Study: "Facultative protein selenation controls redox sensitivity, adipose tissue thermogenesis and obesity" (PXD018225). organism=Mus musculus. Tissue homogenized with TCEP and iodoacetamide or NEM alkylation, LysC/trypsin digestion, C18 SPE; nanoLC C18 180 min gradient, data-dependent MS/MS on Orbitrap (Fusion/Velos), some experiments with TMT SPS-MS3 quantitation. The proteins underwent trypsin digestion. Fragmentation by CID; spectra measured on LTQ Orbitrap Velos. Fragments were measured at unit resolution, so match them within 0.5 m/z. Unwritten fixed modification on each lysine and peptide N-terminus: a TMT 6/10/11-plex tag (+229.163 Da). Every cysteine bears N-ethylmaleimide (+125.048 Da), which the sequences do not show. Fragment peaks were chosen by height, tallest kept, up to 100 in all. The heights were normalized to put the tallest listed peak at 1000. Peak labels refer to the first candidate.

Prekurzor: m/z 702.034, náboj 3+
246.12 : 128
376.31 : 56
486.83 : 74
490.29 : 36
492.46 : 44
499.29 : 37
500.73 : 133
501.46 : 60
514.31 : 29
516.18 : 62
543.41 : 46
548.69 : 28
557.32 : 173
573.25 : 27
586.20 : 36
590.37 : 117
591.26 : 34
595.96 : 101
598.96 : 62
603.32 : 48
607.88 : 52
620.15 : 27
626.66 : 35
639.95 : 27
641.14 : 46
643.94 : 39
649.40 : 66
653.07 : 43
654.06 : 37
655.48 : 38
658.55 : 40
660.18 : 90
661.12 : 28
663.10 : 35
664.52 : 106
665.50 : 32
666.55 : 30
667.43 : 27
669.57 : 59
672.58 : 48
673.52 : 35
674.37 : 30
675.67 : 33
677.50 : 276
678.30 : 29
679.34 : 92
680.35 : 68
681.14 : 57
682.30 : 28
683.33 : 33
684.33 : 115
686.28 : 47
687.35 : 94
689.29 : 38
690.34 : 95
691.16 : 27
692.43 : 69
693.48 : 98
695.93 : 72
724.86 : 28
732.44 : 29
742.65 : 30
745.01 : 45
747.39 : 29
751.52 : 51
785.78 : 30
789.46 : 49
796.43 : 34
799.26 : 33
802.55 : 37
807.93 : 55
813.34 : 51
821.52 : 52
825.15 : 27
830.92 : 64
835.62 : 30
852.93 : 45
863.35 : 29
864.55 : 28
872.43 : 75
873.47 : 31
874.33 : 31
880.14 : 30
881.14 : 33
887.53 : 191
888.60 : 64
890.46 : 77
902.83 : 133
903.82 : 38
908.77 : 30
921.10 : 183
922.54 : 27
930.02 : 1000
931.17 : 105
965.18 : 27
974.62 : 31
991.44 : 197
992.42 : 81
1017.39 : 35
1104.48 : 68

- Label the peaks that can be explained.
  930.02: b(13) 2+; 991.44: y(8); 921.10: b(13)-H2O 2+; 557.32: b(7) 2+; 500.73: b(6) 2+; 246.12: y(2); 992.42: y(8) iso1; 890.46: y(7); 1104.48: y(9); 789.46: y(6); 603.32: y(5); 490.29: y(4)

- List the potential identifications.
  #1 RDTFNHLTTWLEDAR (very strong)

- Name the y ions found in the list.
  y2, y4, y5, y6, y7, y8 and y9.

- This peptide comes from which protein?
  Ras-related protein Rab-2A (Rab2a, P53994), residues 91 to 105.

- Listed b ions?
  b6, b7 and b13.